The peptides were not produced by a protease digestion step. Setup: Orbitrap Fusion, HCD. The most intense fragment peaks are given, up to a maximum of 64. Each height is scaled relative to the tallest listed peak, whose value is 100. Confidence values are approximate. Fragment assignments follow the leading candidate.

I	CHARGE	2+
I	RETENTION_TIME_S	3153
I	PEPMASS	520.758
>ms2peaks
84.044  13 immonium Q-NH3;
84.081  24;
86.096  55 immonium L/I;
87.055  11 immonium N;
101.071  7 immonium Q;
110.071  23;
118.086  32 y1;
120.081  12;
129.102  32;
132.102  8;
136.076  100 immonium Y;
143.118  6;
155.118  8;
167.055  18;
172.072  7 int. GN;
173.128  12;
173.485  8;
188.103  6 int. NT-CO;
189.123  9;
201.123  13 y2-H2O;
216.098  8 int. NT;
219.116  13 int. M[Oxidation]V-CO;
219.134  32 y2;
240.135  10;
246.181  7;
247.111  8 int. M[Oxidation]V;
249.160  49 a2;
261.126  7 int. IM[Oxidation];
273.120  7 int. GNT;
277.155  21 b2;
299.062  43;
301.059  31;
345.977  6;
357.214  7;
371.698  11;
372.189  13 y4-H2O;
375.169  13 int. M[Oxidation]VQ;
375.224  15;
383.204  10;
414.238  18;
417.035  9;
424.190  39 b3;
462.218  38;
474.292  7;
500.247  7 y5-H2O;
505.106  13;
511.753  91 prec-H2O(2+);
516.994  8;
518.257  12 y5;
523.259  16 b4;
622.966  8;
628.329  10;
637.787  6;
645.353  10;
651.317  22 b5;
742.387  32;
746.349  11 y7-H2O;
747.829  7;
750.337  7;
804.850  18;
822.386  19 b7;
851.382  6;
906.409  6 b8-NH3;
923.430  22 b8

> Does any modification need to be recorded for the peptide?
Yes - oxidation on M3.

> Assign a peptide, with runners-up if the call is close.
YIM[Oxidation]VQGNTV - 99%

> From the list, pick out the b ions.
b2, b3, b4, b5, b7 and b8.

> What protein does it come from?
KRR1 small subunit processome component homolog (KRR1, Q13601), residues 182 to 190.

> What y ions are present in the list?
y1, y2 and y5.